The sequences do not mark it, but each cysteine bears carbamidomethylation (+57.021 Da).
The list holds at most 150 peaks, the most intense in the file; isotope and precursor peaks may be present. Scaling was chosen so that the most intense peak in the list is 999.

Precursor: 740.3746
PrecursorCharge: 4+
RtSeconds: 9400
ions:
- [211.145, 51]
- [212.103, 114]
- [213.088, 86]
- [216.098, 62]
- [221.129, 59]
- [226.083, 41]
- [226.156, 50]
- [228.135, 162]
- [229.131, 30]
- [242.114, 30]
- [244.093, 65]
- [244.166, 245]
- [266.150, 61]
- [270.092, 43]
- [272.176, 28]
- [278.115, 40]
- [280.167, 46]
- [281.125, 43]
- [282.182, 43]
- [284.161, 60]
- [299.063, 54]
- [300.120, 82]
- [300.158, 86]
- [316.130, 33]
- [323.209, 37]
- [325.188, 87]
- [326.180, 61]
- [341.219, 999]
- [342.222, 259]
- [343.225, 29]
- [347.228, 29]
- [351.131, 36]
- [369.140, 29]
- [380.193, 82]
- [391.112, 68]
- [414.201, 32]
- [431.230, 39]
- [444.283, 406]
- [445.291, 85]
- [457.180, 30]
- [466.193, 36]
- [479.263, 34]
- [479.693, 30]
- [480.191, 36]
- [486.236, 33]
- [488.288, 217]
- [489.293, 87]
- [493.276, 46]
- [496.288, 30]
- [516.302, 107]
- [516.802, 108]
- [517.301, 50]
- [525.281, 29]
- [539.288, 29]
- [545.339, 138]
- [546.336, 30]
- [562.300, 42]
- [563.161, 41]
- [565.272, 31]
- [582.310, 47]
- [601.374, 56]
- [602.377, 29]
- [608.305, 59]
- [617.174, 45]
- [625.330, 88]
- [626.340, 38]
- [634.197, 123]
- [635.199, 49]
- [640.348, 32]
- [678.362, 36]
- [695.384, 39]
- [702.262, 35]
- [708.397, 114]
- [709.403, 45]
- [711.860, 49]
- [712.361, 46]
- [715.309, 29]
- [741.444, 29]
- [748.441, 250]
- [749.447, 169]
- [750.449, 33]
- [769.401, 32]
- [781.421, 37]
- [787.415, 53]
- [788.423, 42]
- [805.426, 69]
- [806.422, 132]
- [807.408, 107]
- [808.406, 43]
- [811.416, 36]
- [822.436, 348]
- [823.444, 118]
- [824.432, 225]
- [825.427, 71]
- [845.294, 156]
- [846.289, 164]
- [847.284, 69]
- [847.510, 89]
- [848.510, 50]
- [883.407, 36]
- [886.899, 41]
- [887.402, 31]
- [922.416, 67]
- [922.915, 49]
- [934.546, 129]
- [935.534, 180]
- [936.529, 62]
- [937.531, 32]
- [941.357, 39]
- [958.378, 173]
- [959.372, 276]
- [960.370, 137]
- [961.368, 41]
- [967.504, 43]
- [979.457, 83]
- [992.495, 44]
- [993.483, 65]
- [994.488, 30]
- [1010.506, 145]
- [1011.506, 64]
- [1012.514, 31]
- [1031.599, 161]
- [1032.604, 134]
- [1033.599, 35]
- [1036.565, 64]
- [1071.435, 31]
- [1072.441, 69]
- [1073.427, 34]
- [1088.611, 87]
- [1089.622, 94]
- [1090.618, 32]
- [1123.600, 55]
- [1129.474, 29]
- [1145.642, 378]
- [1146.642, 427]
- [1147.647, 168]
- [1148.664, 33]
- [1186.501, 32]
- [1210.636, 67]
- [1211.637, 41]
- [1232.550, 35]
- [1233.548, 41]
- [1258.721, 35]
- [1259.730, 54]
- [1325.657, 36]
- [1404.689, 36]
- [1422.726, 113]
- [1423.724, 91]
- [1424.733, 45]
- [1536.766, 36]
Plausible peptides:
  QAPGK[+43.0058]GLEWIGEINPDSSTINYTPSLK | 0.55
  [+43.0058]-QAPGKGLEWIGEINPDSSTINYTPSLK | 0.30
Same sequence; the site is what is uncertain.
Identified fragments, assuming the first: 347.228 (y3); 444.283 (y4); 545.339 (y5); 708.397 (y6); 822.436 (y7); 935.534 (y8); 1036.565 (y9); 1210.636 (y11); 1325.657 (y12); 525.281 (b5); 582.310 (b6); 695.384 (b7); 824.432 (b8); 1010.506 (b9); 1123.600 (b10); 562.300 (b10^2); 1422.726 (b13); 711.860 (b13^2); 1536.766 (b14); 805.426 (y7-NH3); 1404.689 (y13-H2O); 565.272 (b6-NH3); 678.362 (b7-NH3); 806.422 (b8-H2O); 807.408 (b8-NH3); 992.495 (b9-H2O); 993.483 (b9-NH3); 300.120 (PDS internal); 300.158 (GLE internal); 325.188 (INP internal); 326.180 (PGK[+43.0058] internal); 414.201 (GEIN internal); 486.236 (GLEW internal); 496.288 (PGK[+43.0058]GL internal); 625.330 (PGK[+43.0058]GLE internal); 445.291 (y4 13C); 709.403 (y6 13C); 712.361 (b13^2 13C); 808.406 (b8-NH3 13C); 823.444 (y7 13C); 936.529 (y8 13C); 937.531 (y8 13C2); 994.488 (b9-NH3 13C); 1011.506 (b9 13C); 1012.514 (b9 13C2); 1211.637 (y11 13C); 1423.724 (b13 13C); 1424.733 (b13 13C2)

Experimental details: Protein digestion was performed with trypsin. The mass spectrometer used was Q Exactive HF, with HCD as the fragmentation method.